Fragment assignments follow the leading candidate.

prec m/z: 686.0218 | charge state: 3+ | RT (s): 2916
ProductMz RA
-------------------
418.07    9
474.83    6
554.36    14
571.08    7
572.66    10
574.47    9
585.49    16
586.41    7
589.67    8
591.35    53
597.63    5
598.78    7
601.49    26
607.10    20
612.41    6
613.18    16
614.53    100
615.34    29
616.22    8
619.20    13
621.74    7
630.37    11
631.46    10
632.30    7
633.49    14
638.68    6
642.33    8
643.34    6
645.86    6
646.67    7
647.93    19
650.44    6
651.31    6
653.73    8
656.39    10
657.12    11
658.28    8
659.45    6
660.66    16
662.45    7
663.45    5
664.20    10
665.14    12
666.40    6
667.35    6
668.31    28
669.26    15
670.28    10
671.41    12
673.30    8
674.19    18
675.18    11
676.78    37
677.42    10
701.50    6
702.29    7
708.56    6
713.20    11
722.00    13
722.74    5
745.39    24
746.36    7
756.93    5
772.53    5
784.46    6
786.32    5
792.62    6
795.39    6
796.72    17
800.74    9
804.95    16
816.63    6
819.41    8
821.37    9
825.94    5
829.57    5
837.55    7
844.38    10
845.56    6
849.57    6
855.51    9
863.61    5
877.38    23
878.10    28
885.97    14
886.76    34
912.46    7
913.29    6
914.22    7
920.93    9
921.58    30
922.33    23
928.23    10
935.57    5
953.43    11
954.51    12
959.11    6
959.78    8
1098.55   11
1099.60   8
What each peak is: y10²⁺ 601.49 | b11²⁺ 607.10 | y5 614.53 | y5 isotope 615.34 | b12²⁺ 656.39 | b13²⁺ 722.00 | y6 745.39 | y6 isotope 746.36 | y13²⁺ 772.53 | y7 844.38 | y7 isotope 845.56 | b8 855.51 | y15²⁺ 877.38 | b9 912.46 | y16²⁺ 928.23
Shortlist:
#1 SNTPIKVDGK[Carbamidomethyl]DVMPEVNR [55%]
#2 SNTPIKVDGKD[Carbamidomethyl]VMPEVNR [25%]
#3 SNTPIK[Carbamidomethyl]VDGKDVMPEVNR [10%]
Too few site-determining ions to place the modification firmly.
Measured neutral mass: 2055.044 Da

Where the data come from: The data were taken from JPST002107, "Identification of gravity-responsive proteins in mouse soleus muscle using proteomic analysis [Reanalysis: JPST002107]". Sampled organism(s): Mus musculus. Sample conditions: strain: C57BL/6J; material: soleus muscle; treatment: hypergravity. The protease here was trypsin. The instrument in this experiment was LTQ Orbitrap Elite. Expect fragment mass errors of up to 0.5 m/z.